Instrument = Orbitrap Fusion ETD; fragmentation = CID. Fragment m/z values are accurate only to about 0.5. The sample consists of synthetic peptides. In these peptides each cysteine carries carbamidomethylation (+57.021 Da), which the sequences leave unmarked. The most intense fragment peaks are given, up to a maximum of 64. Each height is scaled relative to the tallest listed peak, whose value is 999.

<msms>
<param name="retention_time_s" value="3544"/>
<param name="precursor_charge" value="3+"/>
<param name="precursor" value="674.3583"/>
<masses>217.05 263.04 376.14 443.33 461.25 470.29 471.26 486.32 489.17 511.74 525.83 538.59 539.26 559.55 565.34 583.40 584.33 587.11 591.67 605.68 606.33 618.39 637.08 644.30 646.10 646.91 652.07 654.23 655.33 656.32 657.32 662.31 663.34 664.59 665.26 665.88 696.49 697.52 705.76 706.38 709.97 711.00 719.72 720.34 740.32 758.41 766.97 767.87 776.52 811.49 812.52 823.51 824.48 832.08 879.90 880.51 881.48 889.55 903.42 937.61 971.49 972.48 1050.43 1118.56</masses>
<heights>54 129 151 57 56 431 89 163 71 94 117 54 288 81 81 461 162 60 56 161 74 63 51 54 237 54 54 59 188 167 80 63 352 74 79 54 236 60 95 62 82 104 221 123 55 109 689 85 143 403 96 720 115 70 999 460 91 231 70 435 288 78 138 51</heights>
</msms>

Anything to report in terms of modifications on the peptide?
No, none to report.

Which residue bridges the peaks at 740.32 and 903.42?
The gap is 163.10, which matches tyrosine (Y), residue mass 163.06.

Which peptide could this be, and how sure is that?
  FDLINHYFCDLLPLLK: 99%

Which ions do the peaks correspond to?
b2 = 263.04, b3 = 376.14, a4 = 461.25, y4 = 470.29, y8++ = 486.32, b4 = 489.17, y12+++ = 511.74, b8++ = 525.83, y5-H2O = 565.34, y5 = 583.40, y5 13C = 584.33, b9++ = 605.68, b10-H2O++ = 654.23, b10++ = 663.34, y6 = 696.49, y6 13C = 697.52, y11++ = 709.97, b11-H2O++ = 711.00, b11++ = 719.72, b6 = 740.32, y12++ = 766.97, b12++ = 776.52, y7 = 811.49, y7 13C = 812.52, y13++ = 823.51, y14++ = 879.90, b7 = 903.42, y15++ = 937.61, y8 = 971.49, y8 13C = 972.48, b8 = 1050.43, y9 = 1118.56